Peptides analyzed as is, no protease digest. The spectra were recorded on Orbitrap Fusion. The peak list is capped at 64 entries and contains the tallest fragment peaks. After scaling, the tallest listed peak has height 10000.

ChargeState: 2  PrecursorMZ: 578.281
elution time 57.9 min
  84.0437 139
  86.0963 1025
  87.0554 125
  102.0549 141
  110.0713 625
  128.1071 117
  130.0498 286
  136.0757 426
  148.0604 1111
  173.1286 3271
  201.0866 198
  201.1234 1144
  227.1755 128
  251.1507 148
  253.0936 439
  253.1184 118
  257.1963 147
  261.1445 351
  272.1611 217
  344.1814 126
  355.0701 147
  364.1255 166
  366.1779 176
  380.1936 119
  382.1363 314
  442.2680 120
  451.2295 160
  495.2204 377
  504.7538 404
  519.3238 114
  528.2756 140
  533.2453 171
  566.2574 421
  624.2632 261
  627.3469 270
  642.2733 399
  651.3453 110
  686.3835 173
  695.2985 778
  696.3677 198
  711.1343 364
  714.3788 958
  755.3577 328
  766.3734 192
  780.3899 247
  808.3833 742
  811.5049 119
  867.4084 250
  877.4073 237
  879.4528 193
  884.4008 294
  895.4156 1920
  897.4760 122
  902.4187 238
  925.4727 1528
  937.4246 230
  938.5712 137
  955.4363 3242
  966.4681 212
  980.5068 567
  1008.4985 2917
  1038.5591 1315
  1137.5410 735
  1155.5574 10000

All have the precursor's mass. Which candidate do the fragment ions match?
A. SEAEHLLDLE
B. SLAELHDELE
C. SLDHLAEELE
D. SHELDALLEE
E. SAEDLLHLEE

B
Looking at matched b and y ions, we get 6 for A, 13 for B, 8 for C, 5 for D and 5 for E.

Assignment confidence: very strong
Labelled peaks: y1 = 148.0604 | y2 = 261.1445 | y5 = 642.2733 | y6 = 755.3577 | y7 = 884.4008 | y8 = 955.4363 | b2 = 201.1234 | b3 = 272.1611 | b6 = 651.3453 | b7 = 766.3734 | b8 = 895.4156 | b9 = 1008.4985 | b9(2+) = 504.7538 | y1-H2O = 130.0498 | y5-H2O = 624.2632 | y8-H2O = 937.4246 | b8-H2O = 877.4073 | a2 = 173.1286 | a9 = 980.5068 | p = 1155.5574 | int. AE = 201.0866 | int. LH = 251.1507 | int. HD = 253.0936 | int. HDE-H2O = 364.1255 | int. LHD = 366.1779 | int. ELH = 380.1936 | int. HDE = 382.1363 | int. AELH = 451.2295 | int. ELHD = 495.2204 | immonium E-H2O = 84.0437 | immonium L/I = 86.0963 | immonium E = 102.0549 | immonium H = 110.0713